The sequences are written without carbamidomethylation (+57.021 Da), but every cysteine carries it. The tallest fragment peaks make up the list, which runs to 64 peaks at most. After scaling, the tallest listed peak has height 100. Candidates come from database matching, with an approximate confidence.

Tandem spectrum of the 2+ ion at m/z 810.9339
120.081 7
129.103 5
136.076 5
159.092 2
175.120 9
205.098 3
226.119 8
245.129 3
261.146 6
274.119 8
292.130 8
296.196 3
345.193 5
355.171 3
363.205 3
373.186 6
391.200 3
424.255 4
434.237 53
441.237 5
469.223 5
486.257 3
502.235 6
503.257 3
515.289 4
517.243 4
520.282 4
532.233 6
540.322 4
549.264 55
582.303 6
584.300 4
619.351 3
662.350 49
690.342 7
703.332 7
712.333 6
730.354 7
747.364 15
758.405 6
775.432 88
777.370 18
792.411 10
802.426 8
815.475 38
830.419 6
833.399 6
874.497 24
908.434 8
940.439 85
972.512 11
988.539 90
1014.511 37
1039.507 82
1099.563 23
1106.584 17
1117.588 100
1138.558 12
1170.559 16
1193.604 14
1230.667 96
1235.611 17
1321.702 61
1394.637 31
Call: FGSVLENVIIDGTTR (99%)
PTMs: none
Precursor mass error: +0.8 ppm
Bonds covered: 11 of 14
Peak labels:
120.081 → imm. F
175.120 → y1
205.098 → b2
274.119 → b3-H2O
292.130 → b3
363.205 → a4
373.186 → b4-H2O
391.200 → b4
434.237 → y4
486.257 → y9-NH3 2+
532.233 → y5-NH3
549.264 → y5
662.350 → y6
747.364 → b7
758.405 → y7-NH3
775.432 → y7
802.426 → p-NH3 2+
874.497 → y8
988.539 → y9
1117.588 → y10
1230.667 → y11

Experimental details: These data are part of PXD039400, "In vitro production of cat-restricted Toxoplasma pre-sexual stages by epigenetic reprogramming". Organisms in this study: Homo sapiens and Toxoplasma gondii RH. Sample conditions: strain: RH AP2XII-1 mAID / AP2XI-2 mAID; material: infected human foreskin fibroblast cells; genotype: AP2XII-1 and AP2XI-2 conditional double knockdown (auxin-inducible degron); treatment: indole-3-acetic acid (AP2 depletion); time: 48 h; medium: DMEM with 10% fetal bovine serum. Digestion enzyme: trypsin. The instrument in this experiment was Q Exactive HF.